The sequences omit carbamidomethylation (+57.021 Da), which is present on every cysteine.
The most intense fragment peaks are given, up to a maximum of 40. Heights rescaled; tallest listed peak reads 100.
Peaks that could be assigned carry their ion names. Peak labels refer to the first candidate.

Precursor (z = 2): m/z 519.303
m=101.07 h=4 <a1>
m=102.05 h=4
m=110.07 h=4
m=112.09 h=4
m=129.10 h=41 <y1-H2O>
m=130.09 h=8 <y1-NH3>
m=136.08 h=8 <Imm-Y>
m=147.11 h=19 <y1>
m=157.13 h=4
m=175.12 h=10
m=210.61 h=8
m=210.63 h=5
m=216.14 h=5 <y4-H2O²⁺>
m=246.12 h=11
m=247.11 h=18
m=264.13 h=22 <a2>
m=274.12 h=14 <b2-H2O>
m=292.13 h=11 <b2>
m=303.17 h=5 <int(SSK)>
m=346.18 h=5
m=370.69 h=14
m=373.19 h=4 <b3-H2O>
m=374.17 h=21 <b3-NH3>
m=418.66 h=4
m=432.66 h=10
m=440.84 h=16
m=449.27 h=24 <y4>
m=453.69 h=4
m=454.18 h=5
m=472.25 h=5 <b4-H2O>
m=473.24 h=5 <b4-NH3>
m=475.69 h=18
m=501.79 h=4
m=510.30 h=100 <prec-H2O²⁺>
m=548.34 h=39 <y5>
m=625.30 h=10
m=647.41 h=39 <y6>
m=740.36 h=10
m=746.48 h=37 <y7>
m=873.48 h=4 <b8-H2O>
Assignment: QYVVVSSKK
Est. probability: 0.99
Modified residues: none | Calculated mass: 1036.5917 Da | Explained intensity: 71% | Source protein: Rho-associated protein kinase 1 (ROCK1, Q13464) | Position in protein: 1141-1149 | Protein's organism: Homo sapiens | Measured neutral mass: 1036.591 Da | Residues whose order the peaks leave open: Q1-Y2, S6-K8

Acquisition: Organism(s): Homo sapiens. Sample details: material: cultured breast cancer cells. Digestion of the proteins employed trypsin. Acquired with HCD fragmentation.